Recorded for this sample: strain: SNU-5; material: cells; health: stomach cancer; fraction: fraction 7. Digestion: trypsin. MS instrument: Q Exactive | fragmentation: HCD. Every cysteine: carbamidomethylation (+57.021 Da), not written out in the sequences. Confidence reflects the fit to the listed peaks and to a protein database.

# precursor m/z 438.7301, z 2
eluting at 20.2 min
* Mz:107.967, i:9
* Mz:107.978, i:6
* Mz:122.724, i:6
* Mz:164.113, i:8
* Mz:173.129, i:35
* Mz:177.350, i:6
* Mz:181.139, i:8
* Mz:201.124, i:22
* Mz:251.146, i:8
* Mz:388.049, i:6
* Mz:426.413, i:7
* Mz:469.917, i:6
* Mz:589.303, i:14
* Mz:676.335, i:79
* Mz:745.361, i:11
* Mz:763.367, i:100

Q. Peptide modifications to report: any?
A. Yes; a heavy SILAC label on R8.

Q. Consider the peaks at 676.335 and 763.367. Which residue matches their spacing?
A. A difference of 87.032 is observed; it matches serine (S), residue mass 87.032.

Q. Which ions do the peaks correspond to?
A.
181.139: y1
589.303: y5
676.335: y6
763.367: y7
201.124: b2
164.113: y1-NH3
251.146: y2-NH3
745.361: y7-H2O
173.129: a2

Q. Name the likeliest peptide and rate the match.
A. LSSSFSSR(+6)
Probability correct: 99%

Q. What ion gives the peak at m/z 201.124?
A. m/z 201.124 is b2: the first 2 residues (LS), charge 1+.

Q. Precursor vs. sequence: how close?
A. That is an error of +1.4 ppm, since the calculated m/z is 438.7295.